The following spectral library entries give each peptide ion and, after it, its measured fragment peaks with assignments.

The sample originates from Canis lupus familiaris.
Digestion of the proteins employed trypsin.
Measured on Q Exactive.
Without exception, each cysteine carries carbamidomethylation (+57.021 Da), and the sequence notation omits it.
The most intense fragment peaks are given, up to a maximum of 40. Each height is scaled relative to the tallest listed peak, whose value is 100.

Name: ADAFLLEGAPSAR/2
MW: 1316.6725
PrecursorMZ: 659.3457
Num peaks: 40
110.07 3
111.04 2
120.08 22 imm F
129.10 5
133.09 22
136.08 5
137.06 2
141.07 2
155.07 2
159.08 2 a2+
173.13 9
175.12 9 y1+
177.11 5
185.09 5 PS internal
187.07 10 b2+
201.12 2
219.11 8 AF internal
227.18 3 LL internal
227.20 100
233.16 2 FL-CO internal
255.13 2
258.11 21 b3+
261.16 2 FL internal
274.19 2
300.16 3 LEG internal
326.17 3
334.14 8 DAF internal
359.17 2
377.18 6 a4+
405.18 7 b4+
413.21 9 y4-NH3+
430.24 11 y4+
490.27 5
558.30 23 y6+
669.33 3 y7-H2O+
687.34 27 y7+
800.42 32 y8+
913.51 15 y9+
914.50 3
1060.58 3 y10+
P(correct): 99%

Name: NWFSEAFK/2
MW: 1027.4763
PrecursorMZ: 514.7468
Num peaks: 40
110.07 10
120.08 77 imm F
129.10 50 y1-H2O+
130.07 64
130.09 30 y1-NH3+
132.08 13
133.09 26
142.06 36
147.11 48 y1+
159.09 88 imm W
169.08 26
170.06 22
171.14 30
187.09 10
199.09 25
217.08 13 SE internal
227.20 41
232.11 12
235.11 11 FS internal
239.08 19
256.11 34
267.08 9
273.13 100 a2+
276.17 7 y2-H2O+
283.12 8 b2-H2O+
284.10 15 b2-NH3+
288.12 35 SEA internal
294.18 48 y2+
301.13 10 b2+
344.14 11
346.14 14 FSE-H2O internal
364.15 15 FSE internal
365.22 29 y3+
386.15 8
407.19 8
435.19 26 FSEA internal
494.26 11 y4+
581.29 40 y5+
728.36 53 y6+
754.34 9
P(correct): 99%

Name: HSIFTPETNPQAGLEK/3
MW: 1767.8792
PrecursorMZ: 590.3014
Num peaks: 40
101.07 8 imm Q
110.07 100 imm H
115.09 15
120.08 56 imm F
129.10 57 y1-H2O+
130.09 26 y1-NH3+
133.09 43
136.08 59
147.11 35 y1+
157.13 25
173.13 16
175.12 29
185.13 8
199.11 25 TP internal
225.10 61 b2+
226.12 30 PQ internal
227.10 26 PE internal
227.20 18
244.17 22
258.14 9 y2-H2O+
310.14 20
338.18 32 b3+
371.71 43 y7++
411.70 15
446.26 20 y4+
467.26 8
485.25 31 b4+
517.30 40 y5+
550.27 16
568.29 57 b5-H2O+
569.28 8
586.30 47 b5+
623.80 8
628.33 18 y6-NH3+
646.37 9
647.39 22
742.41 87 y7+
793.44 8
812.39 18
847.42 9
P(correct): 99%